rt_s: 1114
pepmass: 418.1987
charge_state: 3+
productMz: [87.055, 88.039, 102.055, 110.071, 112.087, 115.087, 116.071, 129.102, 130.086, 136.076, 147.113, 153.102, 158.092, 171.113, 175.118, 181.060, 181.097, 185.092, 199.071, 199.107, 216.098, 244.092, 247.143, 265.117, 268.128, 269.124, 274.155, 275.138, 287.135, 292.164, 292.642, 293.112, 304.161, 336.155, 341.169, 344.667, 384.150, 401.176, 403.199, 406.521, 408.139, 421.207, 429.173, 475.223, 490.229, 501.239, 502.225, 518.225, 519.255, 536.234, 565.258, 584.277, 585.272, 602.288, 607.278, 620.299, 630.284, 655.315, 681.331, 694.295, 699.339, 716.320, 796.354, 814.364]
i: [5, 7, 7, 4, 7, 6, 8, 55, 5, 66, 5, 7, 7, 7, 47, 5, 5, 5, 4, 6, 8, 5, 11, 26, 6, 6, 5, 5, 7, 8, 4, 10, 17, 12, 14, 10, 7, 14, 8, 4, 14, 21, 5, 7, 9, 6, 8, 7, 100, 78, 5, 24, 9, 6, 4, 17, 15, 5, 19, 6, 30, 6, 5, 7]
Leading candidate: KYEDPTTNER (prob. 0.99)
Precursor error: +0.9 ppm | Intensity explained: 66% | Backbone bonds with an ion: 7 of 9 | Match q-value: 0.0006 | Protein match: Single-stranded DNA-binding protein (MEDL_68606, A0A8S3VKU0) | Residues: 116-125 | Observed mass: 1251.574 Da
Ion assignments:
- imm(N), 87.06
- imm(D), 88.04
- imm(E), 102.06
- imm(R-NH3), 112.09
- imm(Y), 136.08
- y1-NH3, 158.09
- PT-CO internal, 171.11
- y1, 175.12
- PT-H2O internal, 181.10
- PT internal, 199.11
- TN internal, 216.10
- NE internal, 244.09
- YE-CO internal, 265.12
- b2-H2O, 274.16
- b2-NH3, 275.14
- y2-NH3, 287.14
- b2, 292.16
- YE internal, 293.11
- y2, 304.16
- y3-NH3, 401.18
- b3-H2O, 403.20
- YED internal, 408.14
- b3, 421.21
- y4-H2O, 501.24
- y4-NH3, 502.23
- b4-H2O, 518.23
- y4, 519.26
- b4, 536.23
- y5-H2O, 602.29
- y5, 620.30
- y6-H2O, 699.34
- b6-H2O, 716.32
- y7-H2O, 814.36

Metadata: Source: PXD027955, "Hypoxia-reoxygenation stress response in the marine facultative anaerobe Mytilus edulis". The sample was obtained from Mytilus edulis. Recorded for this sample: material: digestive gland mitochondria; extract: phosphoprotein enrichment; treatment: hypoxia-reoxygenation (10 min anoxia, 15 min reoxygenation). For digestion, trypsin was used. Source instrument: Q Exactive.